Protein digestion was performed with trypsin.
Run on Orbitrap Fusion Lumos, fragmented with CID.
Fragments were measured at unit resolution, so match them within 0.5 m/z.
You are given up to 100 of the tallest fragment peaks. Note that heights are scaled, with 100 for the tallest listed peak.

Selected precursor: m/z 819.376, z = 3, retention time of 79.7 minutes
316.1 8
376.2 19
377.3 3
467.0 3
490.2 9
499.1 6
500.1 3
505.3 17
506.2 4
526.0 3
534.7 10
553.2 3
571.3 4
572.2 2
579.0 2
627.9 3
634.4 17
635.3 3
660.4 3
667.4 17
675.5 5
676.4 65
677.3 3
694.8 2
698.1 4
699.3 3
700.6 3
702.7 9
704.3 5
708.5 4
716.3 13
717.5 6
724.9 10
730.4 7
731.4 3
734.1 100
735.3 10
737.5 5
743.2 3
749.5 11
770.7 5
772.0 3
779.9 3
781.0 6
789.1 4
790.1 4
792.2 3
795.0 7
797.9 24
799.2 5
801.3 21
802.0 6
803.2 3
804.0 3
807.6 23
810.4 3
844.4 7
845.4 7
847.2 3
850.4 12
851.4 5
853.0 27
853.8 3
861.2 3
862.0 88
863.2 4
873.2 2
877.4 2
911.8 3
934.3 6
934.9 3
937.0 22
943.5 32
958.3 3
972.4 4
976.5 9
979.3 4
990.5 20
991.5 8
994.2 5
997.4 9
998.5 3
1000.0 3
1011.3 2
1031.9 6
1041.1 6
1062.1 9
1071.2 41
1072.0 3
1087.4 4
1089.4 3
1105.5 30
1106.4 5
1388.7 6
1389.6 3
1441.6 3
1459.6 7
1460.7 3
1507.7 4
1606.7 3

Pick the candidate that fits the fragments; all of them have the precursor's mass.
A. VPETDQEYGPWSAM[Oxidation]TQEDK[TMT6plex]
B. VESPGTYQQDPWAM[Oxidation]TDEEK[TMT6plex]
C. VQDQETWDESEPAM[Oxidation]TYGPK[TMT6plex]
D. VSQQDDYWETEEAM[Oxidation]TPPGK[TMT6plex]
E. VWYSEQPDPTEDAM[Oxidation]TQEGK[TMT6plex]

Best fit: B

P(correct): 0.99
Peaks accounted for:
734.1: y10 2+
862.0: y12 2+
676.4: y9 2+
1071.2: y16 2+
943.5: y13 2+
1105.5: b10
853.0: y12-H2O 2+
797.9: y11 2+
990.5: b9
376.2: y1
505.3: y2
667.4: y9-H2O 2+
634.4: y3
716.3: b7-H2O
850.4: y5
749.5: y4
724.9: y10-H2O 2+
534.7: y7 2+
997.4: y6
1062.1: y16-H2O 2+
976.5: b17 2+
991.5: b9 isotope
316.1: b3
1459.6: b13
844.4: b8-H2O
730.4: b13 2+
1388.7: b12
851.4: y5 isotope
1106.4: b10 isotope
972.4: b9-H2O
506.2: y2 isotope
571.3: b6
1460.7: b13 isotope
911.8: b16 2+
1389.6: b12 isotope
377.3: y1 isotope
635.3: y3 isotope
1606.7: b14
998.5: y6 isotope
694.8: b12 2+